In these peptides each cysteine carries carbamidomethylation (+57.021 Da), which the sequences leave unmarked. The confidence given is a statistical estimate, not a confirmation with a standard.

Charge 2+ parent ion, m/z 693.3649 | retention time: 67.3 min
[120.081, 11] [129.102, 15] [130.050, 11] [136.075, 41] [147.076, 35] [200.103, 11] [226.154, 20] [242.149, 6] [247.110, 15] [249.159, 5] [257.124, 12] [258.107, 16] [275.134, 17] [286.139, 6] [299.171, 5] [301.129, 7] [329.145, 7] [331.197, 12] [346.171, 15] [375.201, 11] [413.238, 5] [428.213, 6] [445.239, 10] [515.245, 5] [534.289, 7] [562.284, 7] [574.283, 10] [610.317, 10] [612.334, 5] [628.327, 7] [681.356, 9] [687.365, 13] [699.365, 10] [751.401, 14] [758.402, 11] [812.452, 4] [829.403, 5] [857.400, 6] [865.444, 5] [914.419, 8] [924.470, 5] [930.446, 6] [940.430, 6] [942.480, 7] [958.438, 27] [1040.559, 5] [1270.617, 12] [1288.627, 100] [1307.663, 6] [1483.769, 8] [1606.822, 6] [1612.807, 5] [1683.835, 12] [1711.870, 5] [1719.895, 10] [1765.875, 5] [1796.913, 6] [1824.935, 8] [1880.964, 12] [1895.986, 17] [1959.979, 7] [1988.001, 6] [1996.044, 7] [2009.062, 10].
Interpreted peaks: 147.076 y1; 275.134 y2; 346.171 y3; 445.239 y4; 574.283 y5; 687.365 y6; 758.402 y7; 286.139 b3; 515.245 b5; 628.327 b6; 699.365 b7; 812.452 b8; 1040.559 b10; 130.050 y1-NH3; 257.124 y2-H2O; 258.107 y2-NH3; 329.145 y3-NH3; 428.213 y4-NH3; 610.317 b6-H2O; 681.356 b7-H2O; 924.470 b9-NH3; 299.171 int. VAQ; 413.238 int. ALEV
Suggested sequence: GDLQTLALEVAQQ - 0.99
Modifications: none
Error: -3.3 ppm
Matched intensity: 32%
Organism: Mus musculus
Stretches of unproven order: G1-L3, Q4-T5

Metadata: The study's record names Homo sapiens and Mus musculus. Take into account that no protease digestion was applied to these peptides. For these measurements the instrument was Q Exactive.